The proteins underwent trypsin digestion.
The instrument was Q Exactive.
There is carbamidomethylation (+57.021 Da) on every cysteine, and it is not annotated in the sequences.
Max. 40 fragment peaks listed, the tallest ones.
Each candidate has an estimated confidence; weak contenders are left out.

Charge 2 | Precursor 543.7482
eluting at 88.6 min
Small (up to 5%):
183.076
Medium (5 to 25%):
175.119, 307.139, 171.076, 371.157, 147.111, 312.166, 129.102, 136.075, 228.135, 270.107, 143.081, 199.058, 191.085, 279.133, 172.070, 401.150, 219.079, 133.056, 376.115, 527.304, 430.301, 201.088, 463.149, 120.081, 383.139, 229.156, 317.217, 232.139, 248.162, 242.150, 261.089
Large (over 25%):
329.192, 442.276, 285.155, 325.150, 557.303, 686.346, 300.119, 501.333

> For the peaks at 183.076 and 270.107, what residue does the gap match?
The two peaks differ by 87.031; this matches serine (S), residue mass 87.032.

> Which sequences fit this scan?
{"[-17.0265]-QASMEDIPGR": "99%"}

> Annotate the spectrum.
y1 = 175.119, b2 = 183.076, int(SM-CO) = 191.085, int(SM) = 219.079, y2 = 232.139, int(ME) = 261.089, b3 = 270.107, y3-NH3 = 312.166, y3 = 329.192, int(MED) = 376.115, b4-H2O = 383.139, b4 = 401.150, y4 = 442.276, int(SMED) = 463.149, y5 = 557.303, y6 = 686.346

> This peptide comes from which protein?
Latexin (LXN, Q9BS40), residues 39 to 48.